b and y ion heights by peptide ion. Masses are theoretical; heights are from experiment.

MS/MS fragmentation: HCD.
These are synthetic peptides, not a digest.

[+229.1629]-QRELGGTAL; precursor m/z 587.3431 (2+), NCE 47
(132.102 100) [y1]
(203.139 49) [y2]
(358.229 49) [b1]
(378.732 8) [b4++]
(407.243 22) [b5++]
(435.753 39) [b6++]
(486.277 27) [b7++]
(514.330 12) [b2]
(521.796 12) [b8++]
(531.314 25) [y6]
(643.372 14) [b3]
(756.457 4) [b4]
(813.478 14) [b5]
(816.457 10) [y8]
(870.500 16) [b6]
(971.547 10) [b7]

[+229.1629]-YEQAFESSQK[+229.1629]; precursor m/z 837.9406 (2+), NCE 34
(376.276 73) [y1]
(393.234 75) [b1]
(504.334 29) [y2]
(522.276 100) [b2]
(591.366 37) [y3]
(650.335 69) [b3]
(678.398 78) [y4]
(721.372 62) [b4]
(807.441 43) [y5]
(868.440 35) [b5]
(954.509 43) [y6]
(997.483 43) [b6]
(1025.547 36) [y7]
(1084.515 17) [b7]
(1153.605 31) [y8]
(1171.547 9) [b8]
(1282.648 29) [y9]
(1299.605 12) [b9]

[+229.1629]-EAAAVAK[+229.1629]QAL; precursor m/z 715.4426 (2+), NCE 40
(132.102 3) [y1]
(359.213 70) [b1]
(430.250 50) [b2]
(501.287 66) [b3]
(536.340 13) [y9++]
(550.347 46) [b7++]
(572.324 100) [b4]
(614.377 46) [b8++]
(649.895 21) [b9++]
(671.393 65) [b5]
(688.456 22) [y4]
(742.430 42) [b6]
(759.493 39) [y5]
(858.561 16) [y6]
(929.598 15) [y7]
(1000.635 12) [y8]
(1071.672 20) [y9]

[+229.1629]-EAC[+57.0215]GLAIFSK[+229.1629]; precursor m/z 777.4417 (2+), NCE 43
(359.213 100) [b1]
(376.276 40) [y1]
(430.250 40) [b2]
(463.308 40) [y2]
(590.281 25) [b3]
(610.376 36) [y3]
(647.302 48) [b4]
(723.460 13) [y4]
(760.386 50) [b5]
(794.497 13) [y5]
(831.423 55) [b6]
(907.581 2) [y6]
(944.507 14) [b7]
(964.603 4) [y7]
(1091.576 4) [b8]
(1124.634 2) [y8]
(1178.608 1) [b9]
(1195.671 3) [y9]

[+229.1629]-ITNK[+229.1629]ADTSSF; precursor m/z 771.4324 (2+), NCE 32
(253.118 1) [y2]
(343.254 13) [b1]
(444.302 6) [b2]
(493.824 6) [b5++]
(551.337 100) [b6++]
(558.345 3) [b3]
(601.861 14) [b7++]
(645.377 21) [b8++]
(688.893 20) [b9++]
(915.603 1) [b4]
(984.520 3) [y7]
(1098.563 4) [y8]
(1101.667 2) [b6]
(1199.611 17) [y9]

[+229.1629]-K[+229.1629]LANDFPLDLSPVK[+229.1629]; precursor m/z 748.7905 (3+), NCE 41
(286.702 3) [y3++]
(294.218 4) [b1++]
(350.760 4) [b2++]
(376.276 29) [y1]
(386.278 5) [b3++]
(443.300 7) [b4++]
(475.344 9) [y2]
(500.816 100) [y7++]
(572.397 38) [y3]
(574.347 17) [b6++]
(587.428 7) [b1]
(622.876 6) [y9++]
(659.429 17) [y4]
(679.416 2) [b8++]
(700.512 3) [b2]
(736.929 11) [b9++]
(771.549 2) [b3]
(772.513 7) [y5]
(885.592 3) [b4]
(887.540 5) [y6]
(1000.624 16) [y7]
(1097.677 2) [y8]
(1147.688 3) [b6]

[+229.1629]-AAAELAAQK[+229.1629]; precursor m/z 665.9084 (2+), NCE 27
(301.207 60) [b1]
(372.244 39) [b2]
(376.276 100) [y1]
(443.282 41) [b3]
(504.334 56) [y2]
(572.324 65) [b4]
(575.371 52) [y3]
(646.409 95) [y4]
(685.408 64) [b5]
(756.445 76) [b6]
(759.493 62) [y5]
(827.482 44) [b7]
(888.535 45) [y6]
(955.541 35) [b8]
(959.572 41) [y7]
(1030.609 47) [y8]

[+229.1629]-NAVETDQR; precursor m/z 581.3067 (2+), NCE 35
(175.119 33) [y1]
(303.178 100) [y2]
(344.213 9) [b1]
(415.250 14) [b2]
(514.319 16) [b3]
(519.252 7) [y4]
(643.361 17) [b4]
(648.295 3) [y5]
(744.409 9) [b5]
(747.363 5) [y6]
(818.400 6) [y7]
(859.436 67) [b6]
(987.494 5) [b7]

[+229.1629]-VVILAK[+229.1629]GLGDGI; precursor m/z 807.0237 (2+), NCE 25
(329.239 12) [b1]
(428.307 7) [b2]
(531.277 3) [y6]
(541.391 9) [b3]
(541.889 15) [b6++]
(570.399 4) [b7++]
(626.941 17) [b8++]
(654.475 6) [b4]
(655.452 8) [b9++]
(712.966 100) [b10++]
(725.512 3) [b5]
(741.476 8) [b11++]
(888.535 3) [y7]
(959.572 5) [y8]
(1072.656 4) [y9]
(1082.770 2) [b6]
(1185.740 5) [y10]
(1284.809 5) [y11]

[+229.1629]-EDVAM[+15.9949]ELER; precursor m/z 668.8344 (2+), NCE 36
(175.119 100) [y1]
(304.162 6) [y2]
(359.213 27) [b1]
(417.246 42) [y3]
(474.240 96) [b2]
(546.288 12) [y4]
(573.308 38) [b3]
(644.345 60) [b4]
(764.361 4) [y6]
(791.381 12) [b5]
(863.429 10) [y7]
(920.423 28) [b6]
(978.456 6) [y8]
(1033.507 8) [b7]
(1162.550 9) [b8]

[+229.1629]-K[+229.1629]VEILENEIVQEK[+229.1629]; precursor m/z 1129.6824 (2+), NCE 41
(376.276 91) [y1]
(505.318 55) [y2]
(585.879 10) [b6++]
(587.428 92) [b1]
(633.377 60) [y3]
(642.900 49) [b7++]
(686.497 16) [b2]
(707.421 50) [b8++]
(732.445 44) [y4]
(815.539 100) [b3]
(845.529 10) [y5]
(928.623 46) [b4]
(1041.707 14) [b5]
(1170.750 29) [b6]
(1284.793 11) [b7]
(1413.835 56) [b8]

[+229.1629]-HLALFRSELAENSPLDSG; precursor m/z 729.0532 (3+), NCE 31
(163.071 16) [y2]
(276.179 1) [b3++]
(278.098 7) [y3]
(367.229 5) [b1]
(480.313 3) [b2]
(484.306 2) [b6++]
(488.235 24) [y5]
(551.350 2) [b3]
(575.267 3) [y6]
(592.343 11) [b8++]
(648.885 18) [b9++]
(664.434 1) [b4]
(684.404 30) [b10++]
(748.925 44) [b11++]
(805.946 69) [b12++]
(849.462 100) [b13++]
(897.989 5) [b14++]
(954.531 29) [b15++]
(1012.044 28) [b16++]